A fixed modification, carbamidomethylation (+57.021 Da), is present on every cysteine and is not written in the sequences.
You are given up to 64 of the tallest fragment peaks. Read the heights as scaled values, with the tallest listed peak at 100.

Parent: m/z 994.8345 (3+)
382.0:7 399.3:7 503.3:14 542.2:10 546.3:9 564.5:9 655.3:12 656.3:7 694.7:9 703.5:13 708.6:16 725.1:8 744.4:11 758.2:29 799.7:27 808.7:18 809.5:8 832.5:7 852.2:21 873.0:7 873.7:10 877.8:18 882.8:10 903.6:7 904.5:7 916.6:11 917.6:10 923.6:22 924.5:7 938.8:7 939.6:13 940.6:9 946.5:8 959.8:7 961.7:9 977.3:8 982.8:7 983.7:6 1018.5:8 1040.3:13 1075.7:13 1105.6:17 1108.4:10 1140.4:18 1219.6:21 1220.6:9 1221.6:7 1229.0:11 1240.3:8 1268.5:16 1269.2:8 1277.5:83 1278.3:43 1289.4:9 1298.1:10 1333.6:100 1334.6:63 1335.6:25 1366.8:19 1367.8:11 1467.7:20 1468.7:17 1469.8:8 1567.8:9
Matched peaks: 503.3 (y4), 703.5 (y6), 832.5 (y7), 903.6 (y8), 1018.5 (y9), 1105.6 (y10), 1219.6 (y11), 1366.8 (y12), 1467.7 (y13), 1229.0 (y22^2), 1277.5 (y23^2), 852.2 (y23^3), 1333.6 (y24^2), 961.7 (y26^3), 708.6 (b13^2), 758.2 (b14^2), 808.7 (b15^2), 982.8 (b18^2), 1040.3 (b19^2), 1075.7 (b20^2), 1140.4 (b21^2), 1240.3 (b23^2), 1298.1 (b24^2), 799.7 (b15-18^2), 873.0 (b16-18^2), 1220.6 (y11 M+1), 1367.8 (y12 M+1), 1468.7 (y13 M+1)
Ranked matches:
1. VDTLPVERPLSHAVTFNSDAEAEDQLK at M+1 (uncertain, 55%)
2. VDTLPVERPLSHAVTFN[Deamidated]SDAEAEDQLK (outside chance, 30%)
3. something unlisted (outside chance, 15%)
Protein match: DUF4460 domain-containing protein (Tb09.160.1280, Q38FQ8) | Protein positions: 563-589 | Species: Trypanosoma brucei | Observed mass: 2981.482 Da (M+1 peak)

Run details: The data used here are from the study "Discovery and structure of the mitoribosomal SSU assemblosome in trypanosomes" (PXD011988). Origin (species): Trypanosoma brucei brucei TREU927. The sample: strain: TREU927; material: affinity-purified mitoribosomal small subunit assembly intermediate. Cleavage enzyme: trypsin. The spectra were recorded on LTQ Orbitrap Elite. MS2 resolution: low (0.5 m/z tolerance).